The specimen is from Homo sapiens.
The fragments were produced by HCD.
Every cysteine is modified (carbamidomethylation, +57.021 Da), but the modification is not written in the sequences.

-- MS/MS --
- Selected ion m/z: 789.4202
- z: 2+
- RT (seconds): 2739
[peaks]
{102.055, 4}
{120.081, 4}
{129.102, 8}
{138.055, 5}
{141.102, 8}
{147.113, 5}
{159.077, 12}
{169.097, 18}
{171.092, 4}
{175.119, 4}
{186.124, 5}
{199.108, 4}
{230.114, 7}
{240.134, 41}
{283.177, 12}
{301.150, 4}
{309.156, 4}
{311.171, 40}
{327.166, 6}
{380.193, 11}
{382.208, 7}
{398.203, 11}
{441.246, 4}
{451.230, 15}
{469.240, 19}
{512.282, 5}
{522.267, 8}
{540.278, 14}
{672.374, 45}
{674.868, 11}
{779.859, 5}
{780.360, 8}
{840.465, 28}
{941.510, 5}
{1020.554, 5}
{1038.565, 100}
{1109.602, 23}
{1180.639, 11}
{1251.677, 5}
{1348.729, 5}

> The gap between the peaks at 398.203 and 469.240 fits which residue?
Between the peaks lies a gap of 71.037, matching alanine (A), for which the residue mass is 71.037.

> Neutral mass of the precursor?
1576.826 Da, which is the difference m/z − 1.00728 multiplied by 2.

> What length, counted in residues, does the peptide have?
It contains 17 residues.

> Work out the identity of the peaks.
147.11: y1; 672.37: y6; 840.47: y8; 941.51: y9; 1038.57: y10; 1109.60: y11; 1180.64: y12; 1251.68: y13; 1348.73: y14; 674.87: y14 2+; 159.08: b2; 230.11: b3; 327.17: b4; 398.20: b5; 469.24: b6; 540.28: b7; 129.10: y1-H2O; 1020.55: y10-H2O; 309.16: b4-H2O; 380.19: b5-H2O; 451.23: b6-H2O; 522.27: b7-H2O; 441.25: a6; 512.28: a7; 141.10: internal AP-CO; 169.10: internal AP; 199.11: internal PT; 240.13: internal AAP; 311.17: internal AAPA

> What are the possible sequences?
SAAPAAAPTPAPPSMIK
Confidence in the match: very high, 99%

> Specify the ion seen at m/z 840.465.
m/z 840.465 is identified as y8, representing the last 8 residues (PAPPSMIK), charge 1+.

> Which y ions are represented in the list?
y1, y6, y8, y9, y10, y11, y12, y13 and y14.